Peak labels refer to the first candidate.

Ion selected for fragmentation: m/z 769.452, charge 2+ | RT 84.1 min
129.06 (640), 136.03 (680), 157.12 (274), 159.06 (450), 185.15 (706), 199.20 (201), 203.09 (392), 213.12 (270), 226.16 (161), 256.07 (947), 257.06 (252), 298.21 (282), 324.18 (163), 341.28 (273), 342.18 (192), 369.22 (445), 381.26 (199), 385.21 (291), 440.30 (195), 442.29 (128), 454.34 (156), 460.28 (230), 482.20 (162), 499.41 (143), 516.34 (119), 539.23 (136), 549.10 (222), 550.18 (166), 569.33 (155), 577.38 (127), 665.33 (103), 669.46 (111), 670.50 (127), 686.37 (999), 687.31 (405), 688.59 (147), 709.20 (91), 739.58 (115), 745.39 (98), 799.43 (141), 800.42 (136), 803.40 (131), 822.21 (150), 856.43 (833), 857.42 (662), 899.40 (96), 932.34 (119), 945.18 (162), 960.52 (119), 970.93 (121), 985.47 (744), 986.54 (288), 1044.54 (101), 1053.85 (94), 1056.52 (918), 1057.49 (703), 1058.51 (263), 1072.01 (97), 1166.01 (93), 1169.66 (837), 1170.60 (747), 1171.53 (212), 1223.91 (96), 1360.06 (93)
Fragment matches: 460.28 = y4 | 686.37 = y6 +PE | 799.43 = y7 +I | 856.43 = y8 +G | 985.47 = y9 +E | 1056.52 = y10 +A | 1169.66 = y11 +I | 185.15 = b2 +AI | 256.07 = b3 +A | 369.22 = b4 +I | 482.20 = b5 +I | 442.29 = y4-H2O | 341.28 = a4 | 454.34 = a5 | 157.12 = a2 or y1-H2O | 687.31 = y6 13C | 986.54 = y9 13C | 1057.49 = y10 13C | 1170.60 = y11 13C
Ranked matches:
1. AIAIIAEGIPEALTR 0.99
Share of listed intensity explained: 53% | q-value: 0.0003 | Observed mass: 1536.889 Da

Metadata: Organism: Xenopus laevis. Sample details: material: egg extract; extract: biotinylated H3.3 N-terminal tail peptide pull-down, streptavidin beads. The digesting enzyme was trypsin. Spectra from Orbitrap Fusion, fragmentation method HCD. Fragment masses are of low resolution, good to about 0.5 m/z.